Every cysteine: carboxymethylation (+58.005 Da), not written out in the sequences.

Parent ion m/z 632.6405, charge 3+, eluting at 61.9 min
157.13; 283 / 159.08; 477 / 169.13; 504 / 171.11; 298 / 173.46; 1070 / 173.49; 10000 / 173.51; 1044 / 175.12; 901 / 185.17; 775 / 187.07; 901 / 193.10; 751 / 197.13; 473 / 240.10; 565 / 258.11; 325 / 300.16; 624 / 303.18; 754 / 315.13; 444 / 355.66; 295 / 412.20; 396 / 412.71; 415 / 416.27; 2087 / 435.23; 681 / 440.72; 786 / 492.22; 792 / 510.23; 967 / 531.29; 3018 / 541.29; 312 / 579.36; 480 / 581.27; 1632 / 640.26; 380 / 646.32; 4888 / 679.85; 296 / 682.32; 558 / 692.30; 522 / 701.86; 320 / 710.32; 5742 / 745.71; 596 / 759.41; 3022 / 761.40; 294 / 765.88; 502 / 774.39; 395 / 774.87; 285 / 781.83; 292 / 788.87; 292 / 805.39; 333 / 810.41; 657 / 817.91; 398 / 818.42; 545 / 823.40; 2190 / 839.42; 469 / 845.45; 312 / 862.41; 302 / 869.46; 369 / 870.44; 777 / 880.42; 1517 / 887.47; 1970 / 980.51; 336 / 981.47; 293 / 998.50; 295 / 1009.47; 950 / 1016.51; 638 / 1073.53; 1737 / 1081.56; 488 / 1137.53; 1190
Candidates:
  HADSVAELGEQIDN[Deamidated]LQR - 0.99
Modified residues: deamidation on N14 | Mass error: -1.3 ppm | Share of listed intensity explained: 66% | Bonds covered: 12 of 16 | Observed mass: 1894.900 Da | Order taken from the database: H1-V5
Annotated peaks: 710.32 [b7], 646.32 [y5], 759.41 [y6], 531.29 [y4], 823.40 [b8], 416.27 [y3], 887.47 [y7], 1073.53 [y9], 581.27 [b6], 880.42 [b9], 1137.53 [b11], 510.23 [b5], 1009.47 [b10], 175.12 [y1], 187.07 [int(AD)], 492.22 [b5-H2O], 440.72 [b9^2], 870.44 [y7-NH3], 303.18 [y2], 435.23 [y7-H2O^2], 1016.51 [y8], 300.16 [int(VAE)], 240.10 [int(EQ-H2O)], 682.32 [a7], 692.30 [b7-H2O], 159.08 [int(AD-CO)], 315.13 [int(GEQ)], 412.71 [b8^2 isotope], 412.20 [b8^2], 869.46 [y7-H2O], 805.39 [b8-H2O], 258.11 [int(EQ)], 862.41 [b9-H2O], 171.11 [int(VA)], 998.50 [y8-H2O], 981.47 [a10], 788.87 [b15-NH3^2]

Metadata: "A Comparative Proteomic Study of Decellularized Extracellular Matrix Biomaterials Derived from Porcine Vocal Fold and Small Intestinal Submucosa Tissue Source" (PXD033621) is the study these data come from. The sample derives from Sus scrofa. Conditions of this sample: material: vocal fold; treatment: decellularized. Proteins were cut into peptides with trypsin. The instrument in this experiment was Orbitrap Fusion.